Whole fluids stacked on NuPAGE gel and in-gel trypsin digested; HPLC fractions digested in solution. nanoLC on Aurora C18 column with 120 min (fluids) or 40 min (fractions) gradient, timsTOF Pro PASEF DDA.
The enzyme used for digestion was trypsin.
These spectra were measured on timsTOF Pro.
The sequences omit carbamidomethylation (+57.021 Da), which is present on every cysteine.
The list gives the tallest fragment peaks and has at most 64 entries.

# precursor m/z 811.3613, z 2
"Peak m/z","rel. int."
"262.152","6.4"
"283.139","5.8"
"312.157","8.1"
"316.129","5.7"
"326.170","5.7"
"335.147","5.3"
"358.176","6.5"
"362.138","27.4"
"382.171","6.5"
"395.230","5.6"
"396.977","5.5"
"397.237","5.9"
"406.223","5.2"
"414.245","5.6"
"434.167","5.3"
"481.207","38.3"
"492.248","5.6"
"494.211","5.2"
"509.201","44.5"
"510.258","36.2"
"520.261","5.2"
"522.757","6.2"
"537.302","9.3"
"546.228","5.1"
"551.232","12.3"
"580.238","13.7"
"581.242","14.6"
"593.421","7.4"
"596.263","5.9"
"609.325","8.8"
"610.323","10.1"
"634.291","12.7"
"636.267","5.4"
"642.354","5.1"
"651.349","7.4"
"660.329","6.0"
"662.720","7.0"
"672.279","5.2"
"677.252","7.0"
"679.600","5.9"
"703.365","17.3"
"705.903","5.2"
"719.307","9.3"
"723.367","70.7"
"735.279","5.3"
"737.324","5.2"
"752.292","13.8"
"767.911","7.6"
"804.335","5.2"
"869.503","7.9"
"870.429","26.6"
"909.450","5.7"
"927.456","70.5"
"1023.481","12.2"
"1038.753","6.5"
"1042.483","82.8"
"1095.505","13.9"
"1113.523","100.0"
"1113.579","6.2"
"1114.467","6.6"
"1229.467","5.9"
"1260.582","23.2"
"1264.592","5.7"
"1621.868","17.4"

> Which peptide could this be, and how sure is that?
(-17.03)-QSYFADGFNVDFTK
P(correct): 99%

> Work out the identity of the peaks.
362.138 (b3), 395.230 (y3), 434.167 (DGFN internal), 481.207 (a4), 492.248 (y4-H2O), 509.201 (b4), 510.258 (y4), 580.238 (b5), 609.325 (y5), 677.252 (b6-H2O), 723.367 (y6), 752.292 (b7), 870.429 (y7), 909.450 (y8-H2O), 927.456 (y8), 1042.483 (y9), 1095.505 (y10-H2O), 1113.523 (y10), 1260.582 (y11)

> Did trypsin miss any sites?
No missed sites.

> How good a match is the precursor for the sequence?
Calculated m/z 811.3621 implies an error of -1.0 ppm.

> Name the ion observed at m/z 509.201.
The signal at m/z 509.201 is annotated b4: the first 4 residues (QSYF), charge 1+.

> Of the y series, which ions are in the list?
y3, y4, y5, y6, y7, y8, y9, y10 and y11.